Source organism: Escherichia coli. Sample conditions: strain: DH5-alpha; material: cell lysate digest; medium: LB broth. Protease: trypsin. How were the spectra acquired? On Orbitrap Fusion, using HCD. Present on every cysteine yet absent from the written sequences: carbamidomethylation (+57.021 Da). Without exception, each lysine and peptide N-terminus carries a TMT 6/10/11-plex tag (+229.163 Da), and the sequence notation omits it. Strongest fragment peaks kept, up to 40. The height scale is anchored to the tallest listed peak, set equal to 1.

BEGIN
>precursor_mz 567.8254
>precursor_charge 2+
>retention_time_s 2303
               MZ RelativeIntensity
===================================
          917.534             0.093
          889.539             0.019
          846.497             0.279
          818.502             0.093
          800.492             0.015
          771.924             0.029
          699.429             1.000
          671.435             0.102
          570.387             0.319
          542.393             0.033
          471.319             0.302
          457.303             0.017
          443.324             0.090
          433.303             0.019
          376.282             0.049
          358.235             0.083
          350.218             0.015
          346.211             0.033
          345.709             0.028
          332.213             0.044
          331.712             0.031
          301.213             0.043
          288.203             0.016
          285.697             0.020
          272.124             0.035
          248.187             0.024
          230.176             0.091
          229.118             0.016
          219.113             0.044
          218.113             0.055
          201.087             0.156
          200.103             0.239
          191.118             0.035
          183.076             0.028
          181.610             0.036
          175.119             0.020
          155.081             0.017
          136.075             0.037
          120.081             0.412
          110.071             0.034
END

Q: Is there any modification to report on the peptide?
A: Modifications to report: none.

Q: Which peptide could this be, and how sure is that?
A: AGIVEFAQA
Confidence in the match: high

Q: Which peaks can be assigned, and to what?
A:
mz,ion
699.429,b5
120.081,imm F
570.387,b4
471.319,b3
846.497,b6
200.103,y2-H2O
201.087,y2-NH3
671.435,a5
818.502,a6
917.534,b7
443.324,a3
358.235,b2
218.113,y2
219.113,int FA
301.213,b1
191.118,int FA-CO
272.124,y3-NH3
542.393,a4
889.539,a7

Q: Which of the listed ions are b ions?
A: b1, b2, b3, b4, b5, b6 and b7.

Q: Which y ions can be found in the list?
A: y2.

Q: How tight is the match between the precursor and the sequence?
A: Theoretical m/z = 567.8215, thus error = +6.9 ppm.